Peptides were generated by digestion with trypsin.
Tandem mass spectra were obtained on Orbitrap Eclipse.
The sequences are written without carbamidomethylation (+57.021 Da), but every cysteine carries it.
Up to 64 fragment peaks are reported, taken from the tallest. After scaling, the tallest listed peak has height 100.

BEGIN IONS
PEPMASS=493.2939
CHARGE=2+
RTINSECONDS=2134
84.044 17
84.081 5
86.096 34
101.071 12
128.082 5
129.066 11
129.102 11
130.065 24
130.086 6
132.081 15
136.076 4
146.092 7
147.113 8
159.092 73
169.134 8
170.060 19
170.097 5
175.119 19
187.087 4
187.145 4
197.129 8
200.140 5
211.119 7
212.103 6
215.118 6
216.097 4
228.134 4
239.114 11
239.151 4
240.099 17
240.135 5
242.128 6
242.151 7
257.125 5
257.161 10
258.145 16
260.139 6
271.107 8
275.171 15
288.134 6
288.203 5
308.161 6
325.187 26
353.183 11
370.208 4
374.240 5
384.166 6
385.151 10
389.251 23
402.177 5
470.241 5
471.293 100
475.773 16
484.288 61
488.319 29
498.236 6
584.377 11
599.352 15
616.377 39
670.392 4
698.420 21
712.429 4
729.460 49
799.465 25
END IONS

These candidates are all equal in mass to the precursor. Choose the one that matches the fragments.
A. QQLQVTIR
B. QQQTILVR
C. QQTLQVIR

A.

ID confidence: very high, 99%
Assignments:
84.044,Imm-Q-NH3
86.096,Imm-L/I
101.071,a1
175.119,y1
200.140,internal QV-CO
228.134,internal QV
239.114,b2-H2O
240.099,b2-NH3
242.151,internal QL
257.125,b2
288.203,y2
353.183,b3-NH3
370.208,b3
389.251,y3
471.293,y4-NH3
484.288,prec-H2O++
488.319,y4
599.352,y5-NH3
616.377,y5
712.429,y6-NH3
729.460,y6
Looks chimeric with: WTNIPVQK/2 at m/z 493.28, with y1 147.113, y2 275.171, b2 288.134, y3 374.240, b3 402.177, y5 584.377, y6 698.420, y7 799.465